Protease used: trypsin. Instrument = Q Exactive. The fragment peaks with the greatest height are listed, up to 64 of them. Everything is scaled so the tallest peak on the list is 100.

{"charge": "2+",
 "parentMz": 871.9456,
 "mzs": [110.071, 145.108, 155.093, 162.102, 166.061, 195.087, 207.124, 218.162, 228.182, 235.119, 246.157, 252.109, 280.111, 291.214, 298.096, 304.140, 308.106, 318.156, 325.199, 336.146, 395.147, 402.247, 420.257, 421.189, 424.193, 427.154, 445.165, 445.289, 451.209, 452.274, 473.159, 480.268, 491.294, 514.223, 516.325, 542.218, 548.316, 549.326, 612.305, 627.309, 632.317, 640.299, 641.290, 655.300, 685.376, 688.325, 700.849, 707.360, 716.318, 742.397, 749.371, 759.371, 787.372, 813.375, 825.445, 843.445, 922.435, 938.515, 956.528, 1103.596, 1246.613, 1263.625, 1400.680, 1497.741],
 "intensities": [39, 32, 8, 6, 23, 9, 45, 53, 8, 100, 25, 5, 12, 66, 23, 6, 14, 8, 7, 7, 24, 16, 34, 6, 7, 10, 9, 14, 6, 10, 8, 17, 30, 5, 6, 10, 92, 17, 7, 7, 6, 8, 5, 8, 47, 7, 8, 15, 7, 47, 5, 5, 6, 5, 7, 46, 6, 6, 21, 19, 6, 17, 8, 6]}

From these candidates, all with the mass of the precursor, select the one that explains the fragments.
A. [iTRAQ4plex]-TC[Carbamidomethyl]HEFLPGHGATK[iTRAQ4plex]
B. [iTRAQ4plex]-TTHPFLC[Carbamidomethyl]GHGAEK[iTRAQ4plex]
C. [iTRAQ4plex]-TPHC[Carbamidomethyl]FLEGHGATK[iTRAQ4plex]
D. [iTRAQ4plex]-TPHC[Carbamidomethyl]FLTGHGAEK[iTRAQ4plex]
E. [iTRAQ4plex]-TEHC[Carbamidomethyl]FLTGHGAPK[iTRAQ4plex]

Choice D, [iTRAQ4plex]-TPHC[Carbamidomethyl]FLTGHGAEK[iTRAQ4plex].

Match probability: 99%
Assignments:
110.07 → immonium H
145.11 → tag ion
195.09 → GH internal
207.12 → PH-CO internal
218.16 → a1
235.12 → PH internal
246.16 → b1
252.11 → GHG internal
280.11 → C[Carbamidomethyl]F-CO internal
291.21 → y1
298.10 → HC[Carbamidomethyl] internal
308.11 → C[Carbamidomethyl]F internal
325.20 → b2-H2O
395.15 → PHC[Carbamidomethyl] internal
402.25 → y2-H2O
420.26 → y2
421.19 → C[Carbamidomethyl]FL internal
445.17 → HC[Carbamidomethyl]F internal
452.27 → a3
480.27 → b3
491.29 → y3
542.22 → PHC[Carbamidomethyl]F internal
548.32 → y4
612.31 → a4
632.32 → y10++
640.30 → b4
655.30 → PHC[Carbamidomethyl]FL internal
685.38 → y5
700.85 → y11++
742.40 → y6
749.37 → y12++
759.37 → a5
787.37 → b5
843.45 → y7
938.52 → y8-H2O
956.53 → y8
1103.60 → y9
1263.63 → y10
1400.68 → y11
1497.74 → y12